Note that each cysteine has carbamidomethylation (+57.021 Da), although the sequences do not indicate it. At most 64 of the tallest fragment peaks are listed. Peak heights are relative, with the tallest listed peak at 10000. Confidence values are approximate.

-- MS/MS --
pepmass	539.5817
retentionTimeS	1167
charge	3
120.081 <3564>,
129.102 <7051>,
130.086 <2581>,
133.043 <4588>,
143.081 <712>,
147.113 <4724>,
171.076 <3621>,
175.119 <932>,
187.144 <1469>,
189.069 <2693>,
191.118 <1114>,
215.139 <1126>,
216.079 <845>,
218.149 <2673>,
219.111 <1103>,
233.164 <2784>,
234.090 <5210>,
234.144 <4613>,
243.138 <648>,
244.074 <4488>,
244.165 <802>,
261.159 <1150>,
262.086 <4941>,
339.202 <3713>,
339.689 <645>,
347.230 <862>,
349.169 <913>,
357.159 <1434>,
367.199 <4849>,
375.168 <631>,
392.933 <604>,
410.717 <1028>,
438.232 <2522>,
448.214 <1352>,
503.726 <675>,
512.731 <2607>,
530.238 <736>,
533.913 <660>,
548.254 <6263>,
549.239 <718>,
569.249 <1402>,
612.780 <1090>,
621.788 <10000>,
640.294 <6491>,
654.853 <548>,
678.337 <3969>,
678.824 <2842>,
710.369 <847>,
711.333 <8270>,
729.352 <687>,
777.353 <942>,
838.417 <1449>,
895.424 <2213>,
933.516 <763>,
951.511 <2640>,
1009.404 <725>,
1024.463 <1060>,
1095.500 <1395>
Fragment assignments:
y1 +K: 147.113
y2 +S: 234.144
y3 +L: 347.230
y6²⁺ +HGH: 339.689
y8 +GC: 895.424
y8²⁺: 448.214
y9 +E: 1024.463
y9²⁺: 512.731
y10 +A: 1095.500
y10²⁺: 548.254
y11²⁺ +F: 621.788
y12²⁺ +I: 678.337
b2 +CT: 262.086
b3 +I: 375.168
y1-H2O: 129.102
y1-NH3: 130.086
y9-H2O²⁺: 503.726
y11-H2O²⁺: 612.780
b2-H2O: 244.074
b3-H2O: 357.159
a1: 133.043
a2: 234.090
precursor-NH3³⁺: 533.913
int TI-CO: 187.144
int FA-CO: 191.118
int TI: 215.139
int FA: 219.111
int IF-CO: 233.164
int IF: 261.159
imm F: 120.081
Candidates, best first:
* CTIFAEGCHGHLSK (0.99)
Modifications: only the fixed ones; Molecular formula: C68H105N21O21S2; Monoisotopic mass: 1615.7235 Da; Precursor error: -0.2 ppm; Bonds covered: 9 of 13; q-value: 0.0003; Source protein: Electron transfer flavoprotein-ubiquinone oxidoreductase (PSYICH_LOCUS3853, A0A9P0CIP4); Taxon: Psylliodes chrysocephalus; Order not shown by the fragments: C1-T2, G7-C8, H9-H11

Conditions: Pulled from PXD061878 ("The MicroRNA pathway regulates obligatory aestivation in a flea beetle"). This sample is of Psylliodes chrysocephalus origin. Recorded for this sample: material: whole body, adult females (pool of 4). Digested with trypsin. How were the spectra acquired? On Q Exactive, using HCD.